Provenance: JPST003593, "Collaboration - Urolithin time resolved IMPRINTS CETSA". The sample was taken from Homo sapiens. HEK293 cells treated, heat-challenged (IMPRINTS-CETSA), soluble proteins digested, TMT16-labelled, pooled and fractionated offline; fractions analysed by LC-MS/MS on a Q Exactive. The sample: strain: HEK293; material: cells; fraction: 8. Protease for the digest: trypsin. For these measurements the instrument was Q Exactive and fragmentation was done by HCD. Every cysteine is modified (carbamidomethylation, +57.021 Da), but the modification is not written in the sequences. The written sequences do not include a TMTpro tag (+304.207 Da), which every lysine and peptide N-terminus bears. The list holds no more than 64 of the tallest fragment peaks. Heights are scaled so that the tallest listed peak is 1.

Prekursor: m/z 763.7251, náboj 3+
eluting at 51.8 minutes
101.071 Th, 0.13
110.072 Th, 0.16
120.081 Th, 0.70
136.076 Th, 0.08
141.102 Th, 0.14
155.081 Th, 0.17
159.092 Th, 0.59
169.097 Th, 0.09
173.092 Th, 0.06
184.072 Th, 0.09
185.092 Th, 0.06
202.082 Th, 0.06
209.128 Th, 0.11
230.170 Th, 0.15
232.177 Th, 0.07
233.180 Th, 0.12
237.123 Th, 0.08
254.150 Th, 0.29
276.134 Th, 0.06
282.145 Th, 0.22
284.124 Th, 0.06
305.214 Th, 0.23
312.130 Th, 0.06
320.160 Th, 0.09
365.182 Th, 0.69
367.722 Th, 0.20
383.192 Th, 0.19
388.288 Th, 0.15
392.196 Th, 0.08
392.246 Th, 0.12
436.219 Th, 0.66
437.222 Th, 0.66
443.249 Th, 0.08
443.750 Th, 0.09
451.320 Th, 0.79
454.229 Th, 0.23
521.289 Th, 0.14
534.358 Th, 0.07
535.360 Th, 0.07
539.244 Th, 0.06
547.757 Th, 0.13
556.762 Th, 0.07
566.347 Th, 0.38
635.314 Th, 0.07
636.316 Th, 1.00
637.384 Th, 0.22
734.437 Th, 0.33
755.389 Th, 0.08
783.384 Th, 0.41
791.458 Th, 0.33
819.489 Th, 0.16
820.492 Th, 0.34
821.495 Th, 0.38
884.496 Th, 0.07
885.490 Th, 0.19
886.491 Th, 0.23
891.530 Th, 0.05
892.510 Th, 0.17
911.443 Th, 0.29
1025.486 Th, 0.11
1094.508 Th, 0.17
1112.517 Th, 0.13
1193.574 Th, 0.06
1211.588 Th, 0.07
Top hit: SEDFQNSVWTGPADK
Reliability: 0.99
Molecular formula: C89[13C]14H155N21[15N]4O33
Calculated mass: 2288.1570 Da
Precursor error: -1.5 ppm
Share of listed intensity explained: 54%
Cleavages seen: 14 of 14
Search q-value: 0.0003
From protein: Elongation factor-like GTPase 1 (EFL1, Q7Z2Z2)
Organism: Homo sapiens
Neutral mass: 2288.153 Da
Annotation: 101.071 [Q immonium], 120.081 [F immonium], 141.102 [int(PA-CO)], 155.081 [int(GP)], 159.092 [W immonium], 169.097 [int(PA)], 184.072 [int(NS-H2O)], 202.082 [int(NS)], 276.134 [int(FQ)], 284.124 [int(PAD)], 305.214 [tag ion], 367.722 [y4(2+)], 392.246 [b1], 451.320 [y1], 521.289 [b2], 566.347 [y2], 636.316 [b3], 637.384 [y3], 734.437 [y4], 755.389 [a4], 783.384 [b4], 791.458 [y5], 892.510 [y6], 911.443 [b5], 1025.486 [b6], 1094.508 [b7-H2O], 1112.517 [b7], 1193.574 [b8-H2O], 1211.588 [b8]